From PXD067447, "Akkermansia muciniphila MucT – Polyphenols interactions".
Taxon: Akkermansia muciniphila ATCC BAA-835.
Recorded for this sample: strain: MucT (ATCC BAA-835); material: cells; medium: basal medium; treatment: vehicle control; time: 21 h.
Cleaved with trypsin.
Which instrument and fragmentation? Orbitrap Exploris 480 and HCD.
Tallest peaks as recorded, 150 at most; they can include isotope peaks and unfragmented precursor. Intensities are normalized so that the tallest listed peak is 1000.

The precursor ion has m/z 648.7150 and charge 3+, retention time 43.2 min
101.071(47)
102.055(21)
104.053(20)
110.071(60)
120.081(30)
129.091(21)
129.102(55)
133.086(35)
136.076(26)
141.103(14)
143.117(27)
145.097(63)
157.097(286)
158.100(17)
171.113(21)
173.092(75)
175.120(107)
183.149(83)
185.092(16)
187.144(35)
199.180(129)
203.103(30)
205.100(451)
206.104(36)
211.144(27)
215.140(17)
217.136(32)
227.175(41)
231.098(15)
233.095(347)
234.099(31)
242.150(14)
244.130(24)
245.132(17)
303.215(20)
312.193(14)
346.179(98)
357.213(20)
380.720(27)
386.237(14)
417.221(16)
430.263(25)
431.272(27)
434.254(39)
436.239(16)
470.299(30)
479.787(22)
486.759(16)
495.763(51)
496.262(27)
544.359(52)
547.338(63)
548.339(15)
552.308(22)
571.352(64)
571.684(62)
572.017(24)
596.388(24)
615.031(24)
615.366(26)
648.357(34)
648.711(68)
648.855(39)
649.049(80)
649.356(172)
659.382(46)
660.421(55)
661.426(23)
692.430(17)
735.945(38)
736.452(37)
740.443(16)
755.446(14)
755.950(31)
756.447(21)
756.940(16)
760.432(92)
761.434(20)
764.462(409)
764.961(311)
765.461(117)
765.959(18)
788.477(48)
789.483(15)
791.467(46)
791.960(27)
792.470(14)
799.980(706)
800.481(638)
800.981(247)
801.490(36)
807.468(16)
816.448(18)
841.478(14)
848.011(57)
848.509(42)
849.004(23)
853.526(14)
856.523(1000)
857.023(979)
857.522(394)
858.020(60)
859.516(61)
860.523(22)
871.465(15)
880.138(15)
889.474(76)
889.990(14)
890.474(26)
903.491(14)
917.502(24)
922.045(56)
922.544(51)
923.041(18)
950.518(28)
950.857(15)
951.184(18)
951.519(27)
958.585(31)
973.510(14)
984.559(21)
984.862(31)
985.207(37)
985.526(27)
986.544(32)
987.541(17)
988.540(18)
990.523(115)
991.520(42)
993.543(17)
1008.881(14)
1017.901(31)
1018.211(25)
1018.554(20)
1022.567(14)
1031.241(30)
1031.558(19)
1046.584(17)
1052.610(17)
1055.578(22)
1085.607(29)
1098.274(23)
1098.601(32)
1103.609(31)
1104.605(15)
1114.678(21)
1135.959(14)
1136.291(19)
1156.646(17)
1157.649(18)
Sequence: TMLAGSLRGVVAQLLMKR, probability 50%; alternatively TMLAGSIRGVVAQLLMKR, probability 50%
Mass alone cannot separate the I and L versions.
Measured neutral mass: 1943.123 Da
Ion assignments (top candidate): y1 175.12 | y2 303.22 | y3 434.25 | y4 547.34 | y5 660.42 | y6 788.48 | y7 859.52 | y7^2 430.26 | y8 958.59 | y10 1114.68 | y12^2 692.43 | y13^2 735.95 | y14^2 764.46 | y15^2 799.98 | y16^2 856.52 | y16^3 571.35 | y17^2 922.05 | y17^3 615.03 | b2 233.10 | b3 346.18 | b4 417.22 | b10 986.54 | b11 1085.61 | b12 1156.65 | b15^2 755.95 | y6-17^2 386.24 | y14-18^2 755.45 | y15-17^2 791.47 | y16-17^2 848.01 | a2 205.10 | precursor^3 648.71 | internal GV-28 129.10 | internal VA-28 143.12 | internal GV 157.10 | internal VA 171.11 | internal LL-28 199.18 | internal ML-28 217.14 | internal LL 227.18 | internal QL 242.15 | internal ML 245.13 | imm Q 101.07 | imm M 104.05 | internal GV M+1 158.10 | a2 M+1 206.10 | b2 M+1 234.10 | y4 M+1 548.34 | y16^3 M+1 571.68 | y16^3 M+2 572.02 | y17^3 M+1 615.37 | precursor^3 M+1 649.05 | y5 M+1 661.43 | y13^2 M+1 736.45 | b15^2 M+1 756.45 | y14^2 M+1 764.96 | y14^2 M+2 765.46 | y14^2 M+3 765.96 | y6 M+1 789.48 | y15^2 M+1 800.48 | y15^2 M+2 800.98 | y16-17^2 M+1 848.51 | y16-17^2 M+2 849.00 | y16^2 M+1 857.02 | y16^2 M+2 857.52 | y16^2 M+3 858.02 | y7 M+1 860.52 | y17^2 M+1 922.54 | y17^2 M+2 923.04 | b10 M+1 987.54 | b10 M+2 988.54 | b12 M+1 1157.65